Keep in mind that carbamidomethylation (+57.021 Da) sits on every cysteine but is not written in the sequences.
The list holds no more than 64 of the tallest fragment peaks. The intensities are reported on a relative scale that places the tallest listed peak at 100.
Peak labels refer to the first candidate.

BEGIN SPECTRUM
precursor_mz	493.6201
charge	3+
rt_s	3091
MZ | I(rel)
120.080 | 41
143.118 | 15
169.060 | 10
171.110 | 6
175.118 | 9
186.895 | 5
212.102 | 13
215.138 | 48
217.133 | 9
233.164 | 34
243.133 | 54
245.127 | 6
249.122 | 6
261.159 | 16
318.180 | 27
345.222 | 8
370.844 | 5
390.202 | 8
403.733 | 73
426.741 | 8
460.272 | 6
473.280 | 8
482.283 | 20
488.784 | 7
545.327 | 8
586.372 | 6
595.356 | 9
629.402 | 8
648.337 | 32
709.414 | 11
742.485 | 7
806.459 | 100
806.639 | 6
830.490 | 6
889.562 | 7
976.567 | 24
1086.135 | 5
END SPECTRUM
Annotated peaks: [(175.118, "y1"), (345.222, "y3"), (482.283, "y4"), (595.356, "y5"), (709.414, "y6"), (806.459, "y7"), (403.733, "y7(2+)"), (460.272, "y8(2+)"), (976.567, "y9"), (488.784, "y9(2+)"), (545.327, "y10(2+)"), (243.133, "b2"), (390.202, "b3"), (215.138, "a2"), (143.118, "LG-CO internal"), (171.110, "LG internal"), (212.102, "PN internal"), (233.164, "FL-CO internal"), (261.159, "FL internal"), (318.180, "FLG internal"), (120.080, "immonium F")]
Putative peptide: LEFLGLPNIHAVR 99%
Chemical formula: C69H111N19O17
Precursor mass error: -1.4 ppm
Share of listed intensity explained: 80%
Cleavages seen: 10 of 12
Species: Caenorhabditis elegans
Neutral mass: 1477.838 Da

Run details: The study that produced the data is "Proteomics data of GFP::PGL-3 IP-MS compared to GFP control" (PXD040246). Source organism: Caenorhabditis elegans. Experimental condition: material: embryos; treatment: heat stress (26 °C); extract: GFP-Trap immunoprecipitation. Digestion: trypsin. Data were collected with HCD fragmentation on Orbitrap Exploris 480.